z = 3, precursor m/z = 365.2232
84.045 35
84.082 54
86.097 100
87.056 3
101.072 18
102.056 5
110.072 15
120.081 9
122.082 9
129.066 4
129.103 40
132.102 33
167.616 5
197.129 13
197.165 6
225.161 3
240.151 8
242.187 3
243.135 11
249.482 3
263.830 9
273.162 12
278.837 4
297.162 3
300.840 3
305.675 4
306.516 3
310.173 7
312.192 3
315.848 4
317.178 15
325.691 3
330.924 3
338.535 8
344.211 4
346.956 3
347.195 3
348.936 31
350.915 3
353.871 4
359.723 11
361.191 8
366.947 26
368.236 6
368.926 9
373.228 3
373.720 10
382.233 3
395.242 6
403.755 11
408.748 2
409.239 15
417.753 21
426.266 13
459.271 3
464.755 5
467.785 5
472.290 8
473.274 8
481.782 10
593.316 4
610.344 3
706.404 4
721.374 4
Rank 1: KLHDRLAQL, 0.80 / KLRHDLAQL, 0.20
Precursor neutral mass: 1092.648 Da
Marked peaks (best match): 132.102 y1; 242.187 b2; 325.691 b5++; 382.233 b6++; 417.753 b7++; 481.782 b8++; 243.135 y2-NH3; 225.161 b2-NH3; 317.178 b5-NH3++; 373.228 b6-H2O++; 373.720 b6-NH3++; 408.748 b7-H2O++; 409.239 b7-NH3++; 473.274 b8-NH3++; 84.045 imm(Q-NH3); 84.082 imm(K-NH3); 86.097 imm(L/I); 101.072 imm(Q); 110.072 imm(H)

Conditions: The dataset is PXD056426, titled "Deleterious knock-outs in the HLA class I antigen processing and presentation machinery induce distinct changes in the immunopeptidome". organism=Homo sapiens. Conditions of this sample: strain: HAP1; material: cultured cells; extract: HLA class I immunopeptides (W6/32 immunoprecipitation). The peptides were measured without protease digestion. The instrument in this experiment was Q Exactive HF; ions were fragmented by HCD.